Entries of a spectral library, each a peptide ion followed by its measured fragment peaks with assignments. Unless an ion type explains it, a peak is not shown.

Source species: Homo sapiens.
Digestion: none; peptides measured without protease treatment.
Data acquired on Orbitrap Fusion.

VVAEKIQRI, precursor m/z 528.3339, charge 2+
[102.05,2] = imm(E),[171.11,2] = internal VA,[171.15,29] = a2,[173.09,5] = internal AE-CO,[199.14,15] = b2,[201.09,3] = internal AE,[270.18,4] = b3,[288.20,3] = y2,[300.16,1] = internal VAE,[329.23,7] = y5^2,
[371.23,1] = internal EKI,[393.75,2] = y6^2,[416.26,14] = y3,[429.26,16] = y7^2,[442.27,3] = internal AEKI,[478.80,11] = y8^2,[657.44,29] = y5,[769.46,2] = y6-NH3,[786.48,26] = y6,[840.49,9] = y7-NH3,
[857.52,100] = y7,[956.59,9] = y8
Assignment confidence: 98%